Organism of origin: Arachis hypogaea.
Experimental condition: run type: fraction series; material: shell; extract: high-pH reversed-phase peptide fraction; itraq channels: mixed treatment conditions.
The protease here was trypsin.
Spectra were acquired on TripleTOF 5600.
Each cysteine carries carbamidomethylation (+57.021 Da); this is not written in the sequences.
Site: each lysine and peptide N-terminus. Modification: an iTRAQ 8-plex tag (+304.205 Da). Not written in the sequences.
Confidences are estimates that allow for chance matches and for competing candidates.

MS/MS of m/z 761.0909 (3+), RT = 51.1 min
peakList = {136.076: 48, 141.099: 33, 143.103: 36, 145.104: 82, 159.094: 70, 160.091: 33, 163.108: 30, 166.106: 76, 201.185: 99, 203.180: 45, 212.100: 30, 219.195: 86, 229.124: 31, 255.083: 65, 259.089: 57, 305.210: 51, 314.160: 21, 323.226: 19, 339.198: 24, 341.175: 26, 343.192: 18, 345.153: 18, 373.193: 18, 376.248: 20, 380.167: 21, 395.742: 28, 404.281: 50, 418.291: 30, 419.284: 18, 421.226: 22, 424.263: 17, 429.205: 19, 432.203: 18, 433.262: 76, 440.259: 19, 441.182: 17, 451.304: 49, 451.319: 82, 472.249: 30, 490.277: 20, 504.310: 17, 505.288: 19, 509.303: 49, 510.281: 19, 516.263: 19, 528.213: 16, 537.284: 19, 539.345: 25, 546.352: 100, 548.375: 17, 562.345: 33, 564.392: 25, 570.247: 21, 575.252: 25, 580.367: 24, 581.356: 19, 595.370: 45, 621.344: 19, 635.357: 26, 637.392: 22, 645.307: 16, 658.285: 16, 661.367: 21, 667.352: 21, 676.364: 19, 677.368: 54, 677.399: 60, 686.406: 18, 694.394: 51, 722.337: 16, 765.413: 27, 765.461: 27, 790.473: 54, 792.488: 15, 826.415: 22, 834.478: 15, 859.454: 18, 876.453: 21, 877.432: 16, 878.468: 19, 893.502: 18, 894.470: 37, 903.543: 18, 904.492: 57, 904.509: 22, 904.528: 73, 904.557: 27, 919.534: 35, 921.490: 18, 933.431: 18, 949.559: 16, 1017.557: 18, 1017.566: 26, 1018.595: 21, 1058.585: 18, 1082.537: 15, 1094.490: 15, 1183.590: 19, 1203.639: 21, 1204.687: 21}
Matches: {"QIMLNIADALEANEK": 0.99}
Modifications: only the fixed ones; Elemental formula: C85[13C]14H169N25[15N]2O31S; Monoisotopic mass: 2280.2609 Da; Precursor error: -4.4 ppm; Cleavages seen: 8 of 14; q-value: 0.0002; Precursor neutral mass: 2280.251 Da; Residues whose order the peaks leave open: Q1-I2, I6-L10, E11-A12
Fragment assignments: 305.210 is cleaved tag | 339.198 is y3-17^2 | 451.319 is y1 | 546.352 is b2 | 562.345 is y2-18 | 580.367 is y2 | 677.368 is y3-17 | 677.399 is b3 | 694.394 is y3 | 790.473 is b4 | 859.454 is y13-18^2 | 894.470 is y5 | 904.528 is b5